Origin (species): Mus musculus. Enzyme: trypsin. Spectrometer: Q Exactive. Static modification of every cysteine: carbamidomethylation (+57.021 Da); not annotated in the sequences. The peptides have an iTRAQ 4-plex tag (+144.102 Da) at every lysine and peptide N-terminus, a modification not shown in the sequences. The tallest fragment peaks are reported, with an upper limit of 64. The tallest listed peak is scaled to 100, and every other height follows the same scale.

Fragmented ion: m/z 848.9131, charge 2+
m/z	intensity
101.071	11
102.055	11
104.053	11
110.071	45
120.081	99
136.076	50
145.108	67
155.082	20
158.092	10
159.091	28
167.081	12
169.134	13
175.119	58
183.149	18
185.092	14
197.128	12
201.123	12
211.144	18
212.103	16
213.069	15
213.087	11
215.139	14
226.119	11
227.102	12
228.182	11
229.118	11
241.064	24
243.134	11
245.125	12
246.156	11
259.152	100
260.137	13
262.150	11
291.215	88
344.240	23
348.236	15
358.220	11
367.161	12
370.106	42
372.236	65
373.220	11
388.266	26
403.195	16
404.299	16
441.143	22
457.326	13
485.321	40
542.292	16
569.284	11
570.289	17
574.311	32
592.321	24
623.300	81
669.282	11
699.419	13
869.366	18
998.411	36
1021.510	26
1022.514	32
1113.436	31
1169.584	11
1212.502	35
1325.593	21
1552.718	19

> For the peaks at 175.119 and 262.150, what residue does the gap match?
Observed 87.031, residue mass 87.032, matched to serine (S).

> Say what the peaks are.
175.119: y_1+, 262.150: y_2+, 623.300: y_5+, 869.366: y_7+, 998.411: y_8+, 1113.436: y_9+, 1212.502: y_10+, 1325.593: y_11+, 259.152: b_1+, 372.236: b_2+, 485.321: b_3+, 699.419: b_5+, 158.092: y_1-NH3+, 245.125: y_2-NH3+, 344.240: a_2+, 457.326: a_3+, 102.055: immonium E, 104.053: immonium M, 145.108: intact tag

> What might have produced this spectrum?
1. NILVDEMDMMVSR, probability 99%

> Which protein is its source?
IQ domain-containing protein N (Iqcn, A0A1D5RMD1), residues 73 to 85.

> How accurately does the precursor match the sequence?
A theoretical m/z of 848.9131 puts the error at 0.0 ppm.

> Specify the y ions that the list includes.
y1, y2, y5, y7, y8, y9, y10 and y11.

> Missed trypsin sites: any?
None.